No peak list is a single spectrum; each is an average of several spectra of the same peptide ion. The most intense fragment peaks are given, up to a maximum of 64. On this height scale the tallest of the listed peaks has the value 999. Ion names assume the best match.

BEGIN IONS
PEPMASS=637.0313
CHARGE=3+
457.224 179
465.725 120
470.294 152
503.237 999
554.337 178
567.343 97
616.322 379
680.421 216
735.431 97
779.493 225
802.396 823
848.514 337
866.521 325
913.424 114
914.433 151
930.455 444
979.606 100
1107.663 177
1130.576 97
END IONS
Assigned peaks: y5+ = 503.237; y6+ = 616.322; y7+ = 802.396; y8+ = 930.455; y8++ = 465.725; y10+ = 1130.576; b4+ = 470.294; b5+ = 567.343; b6+ = 680.421; b7+ = 779.493; b8+ = 866.521; b9+ = 979.606; b10+ = 1107.663; b10++ = 554.337; y8-NH3+ = 913.424; y8-NH3++ = 457.224; b8-H2O+ = 848.514
Candidates, best first:
1. LDKLPIVSLQWIPSDGK | very strong
Mods: none; Molecular formula: C89H145N21O25; Matched intensity: 95%; Bonds covered: 9 of 16

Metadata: The sample under study is from Zea mays. The experiment used CID for fragmentation.